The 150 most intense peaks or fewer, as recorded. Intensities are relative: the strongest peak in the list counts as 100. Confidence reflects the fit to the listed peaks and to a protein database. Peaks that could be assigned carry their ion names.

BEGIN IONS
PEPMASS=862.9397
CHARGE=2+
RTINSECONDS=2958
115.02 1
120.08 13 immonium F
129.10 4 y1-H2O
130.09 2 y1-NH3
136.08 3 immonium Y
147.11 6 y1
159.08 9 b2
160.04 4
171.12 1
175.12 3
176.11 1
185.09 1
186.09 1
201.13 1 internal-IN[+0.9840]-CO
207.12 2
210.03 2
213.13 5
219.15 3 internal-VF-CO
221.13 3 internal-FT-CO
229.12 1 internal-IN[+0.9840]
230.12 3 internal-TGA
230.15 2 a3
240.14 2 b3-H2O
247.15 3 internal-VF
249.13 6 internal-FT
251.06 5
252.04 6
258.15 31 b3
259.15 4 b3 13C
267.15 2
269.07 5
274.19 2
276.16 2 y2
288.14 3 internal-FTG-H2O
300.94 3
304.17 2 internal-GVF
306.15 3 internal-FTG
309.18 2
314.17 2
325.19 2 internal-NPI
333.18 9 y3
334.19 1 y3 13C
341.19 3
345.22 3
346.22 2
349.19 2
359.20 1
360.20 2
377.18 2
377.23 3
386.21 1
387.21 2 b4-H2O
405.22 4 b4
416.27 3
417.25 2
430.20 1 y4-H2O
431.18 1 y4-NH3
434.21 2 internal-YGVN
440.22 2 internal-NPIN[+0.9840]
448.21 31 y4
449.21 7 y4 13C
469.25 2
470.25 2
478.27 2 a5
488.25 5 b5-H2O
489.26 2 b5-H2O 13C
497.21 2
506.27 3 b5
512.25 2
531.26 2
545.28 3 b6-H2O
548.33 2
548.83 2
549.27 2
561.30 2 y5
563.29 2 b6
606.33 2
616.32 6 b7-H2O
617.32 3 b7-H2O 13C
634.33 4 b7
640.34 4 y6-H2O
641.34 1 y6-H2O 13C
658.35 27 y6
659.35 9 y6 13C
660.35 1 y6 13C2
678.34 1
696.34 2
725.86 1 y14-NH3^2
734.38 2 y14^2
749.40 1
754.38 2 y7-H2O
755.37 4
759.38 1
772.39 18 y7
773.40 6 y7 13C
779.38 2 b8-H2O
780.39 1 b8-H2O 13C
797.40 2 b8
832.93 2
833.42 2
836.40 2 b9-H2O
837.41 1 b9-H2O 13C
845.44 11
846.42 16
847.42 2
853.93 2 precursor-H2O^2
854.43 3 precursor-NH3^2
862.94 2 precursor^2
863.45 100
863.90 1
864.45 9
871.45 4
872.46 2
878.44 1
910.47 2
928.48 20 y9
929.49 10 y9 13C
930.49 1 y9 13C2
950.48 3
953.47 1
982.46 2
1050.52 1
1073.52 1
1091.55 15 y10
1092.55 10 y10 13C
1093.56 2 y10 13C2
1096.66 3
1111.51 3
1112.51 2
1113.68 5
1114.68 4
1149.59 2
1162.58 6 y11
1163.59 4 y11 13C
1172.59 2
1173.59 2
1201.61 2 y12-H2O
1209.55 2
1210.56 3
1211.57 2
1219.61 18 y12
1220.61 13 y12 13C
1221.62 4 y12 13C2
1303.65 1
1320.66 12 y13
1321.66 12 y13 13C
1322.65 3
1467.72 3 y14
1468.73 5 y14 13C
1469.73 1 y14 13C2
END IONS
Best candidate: TGVFTGAYGVNPIN[+0.9840]GEK (prob. 99%)
PTMs: deamidation on N14
Theoretical neutral mass: 1723.8417 Da
Precursor mass error: +13.4 ppm
Cleavages seen: 14 of 16
Protein: Leucine--tRNA ligase (leuS, A0AB35FZN8)
Order taken from the database: T1-G2, G9-V10

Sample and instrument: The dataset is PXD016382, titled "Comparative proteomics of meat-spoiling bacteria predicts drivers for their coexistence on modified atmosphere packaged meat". Conditions of this sample: material: bacterial cells; medium: meat simulation medium; time: exponential growth phase. Digestion was done with trypsin. Instrument = Q Exactive HF-X; fragmentation = HCD.